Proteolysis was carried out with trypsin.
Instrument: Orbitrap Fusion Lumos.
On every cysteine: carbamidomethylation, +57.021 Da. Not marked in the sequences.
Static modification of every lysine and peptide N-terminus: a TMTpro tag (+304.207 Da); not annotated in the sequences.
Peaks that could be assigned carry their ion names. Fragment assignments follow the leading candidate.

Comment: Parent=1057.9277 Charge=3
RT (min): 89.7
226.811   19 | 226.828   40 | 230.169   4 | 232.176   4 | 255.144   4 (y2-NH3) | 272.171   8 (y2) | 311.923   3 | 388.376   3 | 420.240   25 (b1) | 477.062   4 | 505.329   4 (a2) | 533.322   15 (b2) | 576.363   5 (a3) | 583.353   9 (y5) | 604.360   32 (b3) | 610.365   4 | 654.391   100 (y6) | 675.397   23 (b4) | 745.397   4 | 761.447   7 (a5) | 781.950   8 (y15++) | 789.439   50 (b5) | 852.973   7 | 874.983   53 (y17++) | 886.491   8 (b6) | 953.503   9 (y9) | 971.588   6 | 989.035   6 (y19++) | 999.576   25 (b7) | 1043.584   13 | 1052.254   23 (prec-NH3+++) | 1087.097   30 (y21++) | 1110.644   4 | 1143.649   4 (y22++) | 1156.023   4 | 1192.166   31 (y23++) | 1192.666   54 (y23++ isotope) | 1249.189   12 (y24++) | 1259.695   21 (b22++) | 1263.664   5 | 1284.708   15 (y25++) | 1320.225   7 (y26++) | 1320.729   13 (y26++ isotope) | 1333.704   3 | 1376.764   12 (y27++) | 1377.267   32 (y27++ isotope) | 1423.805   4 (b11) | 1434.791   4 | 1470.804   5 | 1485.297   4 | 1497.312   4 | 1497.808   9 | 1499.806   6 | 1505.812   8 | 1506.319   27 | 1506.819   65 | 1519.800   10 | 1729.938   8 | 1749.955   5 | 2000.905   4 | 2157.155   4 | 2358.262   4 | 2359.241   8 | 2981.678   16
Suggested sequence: DLAANPIPVLDGELVGALRPSDAPLTPR (almost certain, 99%)
Modifications: only the fixed ones | Elemental formula: C135[13C]7H236N36[15N]2O43 | Precursor neutral mass: 3170.761 Da